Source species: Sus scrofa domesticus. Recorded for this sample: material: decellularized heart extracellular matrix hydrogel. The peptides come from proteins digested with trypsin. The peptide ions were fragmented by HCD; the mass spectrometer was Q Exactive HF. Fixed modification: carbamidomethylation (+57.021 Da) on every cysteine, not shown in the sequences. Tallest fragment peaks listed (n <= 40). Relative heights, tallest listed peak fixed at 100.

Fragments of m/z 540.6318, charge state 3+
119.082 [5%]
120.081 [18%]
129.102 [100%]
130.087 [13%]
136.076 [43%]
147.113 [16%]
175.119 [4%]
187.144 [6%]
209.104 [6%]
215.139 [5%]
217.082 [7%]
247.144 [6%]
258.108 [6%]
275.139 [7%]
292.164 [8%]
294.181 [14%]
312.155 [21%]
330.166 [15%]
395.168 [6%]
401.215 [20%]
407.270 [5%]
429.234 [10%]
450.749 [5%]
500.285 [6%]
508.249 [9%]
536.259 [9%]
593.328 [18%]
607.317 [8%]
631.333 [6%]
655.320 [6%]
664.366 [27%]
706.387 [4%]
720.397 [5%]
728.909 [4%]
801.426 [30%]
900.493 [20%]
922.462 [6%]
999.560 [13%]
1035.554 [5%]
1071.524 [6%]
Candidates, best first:
#1 YKDTIVVHAGELFK, 99%
Precursor error: +1.0 ppm; Intensity explained: 88%; Cleavages seen: 10 of 13; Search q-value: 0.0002; Order taken from the database: D3-I5, G10-E11
Ions assigned: 147.113 = y1 +K; 294.181 = y2 +F; 407.270 = y3 +L; 593.328 = y5 +GE; 664.366 = y6 +A; 801.426 = y7 +H; 401.215 = y7 2+; 900.493 = y8 +V; 450.749 = y8 2+; 999.560 = y9 +V; 500.285 = y9 2+; 728.909 = y13 2+; 292.164 = b2 +YK; 720.397 = b6; 607.317 = b11 2+; 129.102 = y1-H2O; 130.087 = y1-NH3; 275.139 = b2-NH3; 187.144 = internal-TI-CO; 209.104 = internal-HA; 215.139 = internal-TI; 217.082 = internal-DT; 258.108 = internal-AGE; 312.155 = internal-DTI-H2O; 330.166 = internal-DTI; 395.168 = internal-HAGE; 429.234 = internal-DTIV; 120.081 = imm F; 136.076 = imm Y